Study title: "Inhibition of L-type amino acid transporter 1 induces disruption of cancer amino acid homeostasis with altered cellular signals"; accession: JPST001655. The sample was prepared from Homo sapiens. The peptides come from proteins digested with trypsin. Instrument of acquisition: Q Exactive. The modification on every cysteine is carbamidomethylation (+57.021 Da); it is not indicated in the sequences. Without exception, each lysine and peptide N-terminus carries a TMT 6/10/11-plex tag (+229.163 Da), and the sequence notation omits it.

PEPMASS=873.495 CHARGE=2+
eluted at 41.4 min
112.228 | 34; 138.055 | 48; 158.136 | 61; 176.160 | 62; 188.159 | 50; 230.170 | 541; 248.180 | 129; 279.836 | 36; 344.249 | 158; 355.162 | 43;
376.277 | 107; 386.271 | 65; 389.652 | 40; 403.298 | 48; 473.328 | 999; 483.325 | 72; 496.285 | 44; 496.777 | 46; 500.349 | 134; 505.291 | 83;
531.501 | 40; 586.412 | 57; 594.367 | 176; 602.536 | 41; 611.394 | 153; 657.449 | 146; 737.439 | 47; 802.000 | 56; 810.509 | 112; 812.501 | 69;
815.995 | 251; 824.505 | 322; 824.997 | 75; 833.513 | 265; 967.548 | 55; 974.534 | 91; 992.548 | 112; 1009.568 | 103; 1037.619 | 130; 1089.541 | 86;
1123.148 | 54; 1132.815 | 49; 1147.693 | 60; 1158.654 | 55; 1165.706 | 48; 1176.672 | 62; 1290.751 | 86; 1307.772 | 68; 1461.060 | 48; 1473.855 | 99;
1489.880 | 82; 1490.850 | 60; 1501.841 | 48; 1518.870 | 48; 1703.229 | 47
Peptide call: RRS(+79.97)PPADAIPK, high, 99%
Elemental formula: C68[13C]8H131N20[15N]2O22P | Backbone bonds with an ion: 6 of 10 | Species: Homo sapiens | Precursor neutral mass: 1744.975 Da | Order not fixed by the main ion series: R2-S3, P4-D7
Fragment matches: 376.277 -> y(1) | 473.328 -> y(2) | 586.412 -> y(3) | 657.449 -> y(4) | 1037.619 -> y(8) | 386.271 -> b(1) | 1089.541 -> b(7) | 611.394 -> b(3)-H3PO4 | 496.285 -> b(7)-H3PO4²⁺ | 824.505 -> precursor-H3PO4²⁺ | 355.162 -> internal PADA | 230.170 -> tag ion